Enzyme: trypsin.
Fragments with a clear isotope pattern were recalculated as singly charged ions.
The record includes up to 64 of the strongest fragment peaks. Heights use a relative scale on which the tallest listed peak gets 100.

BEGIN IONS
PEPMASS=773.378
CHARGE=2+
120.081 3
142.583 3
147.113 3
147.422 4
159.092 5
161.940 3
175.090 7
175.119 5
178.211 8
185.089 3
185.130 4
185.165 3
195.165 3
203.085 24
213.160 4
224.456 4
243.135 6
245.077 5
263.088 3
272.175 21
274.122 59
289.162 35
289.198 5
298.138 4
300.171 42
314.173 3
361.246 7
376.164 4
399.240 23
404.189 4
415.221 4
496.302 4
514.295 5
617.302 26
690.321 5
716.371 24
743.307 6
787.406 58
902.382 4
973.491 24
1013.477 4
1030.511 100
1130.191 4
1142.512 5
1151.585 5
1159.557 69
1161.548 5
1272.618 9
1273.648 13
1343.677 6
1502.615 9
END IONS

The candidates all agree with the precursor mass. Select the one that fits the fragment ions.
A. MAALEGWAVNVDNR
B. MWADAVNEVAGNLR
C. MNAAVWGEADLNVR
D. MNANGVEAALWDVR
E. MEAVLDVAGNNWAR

The peptide is MAALEGWAVNVDNR (A). The b and y ions that match come to 12 for A, 1 for B, 1 for C, 1 for D and 1 for E.

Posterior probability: 99%
Fragment assignments: 175.12 y1, 289.16 y2, 404.19 y3, 617.30 y5, 716.37 y6, 787.41 y7, 973.49 y8, 1030.51 y9, 1159.56 y10, 1343.68 y12, 203.09 b2, 274.12 b3, 1013.48 y9-17, 175.09 a2, 185.13 int. AL, 243.14 int. LE, 314.17 int. ALE, 159.09 immonium W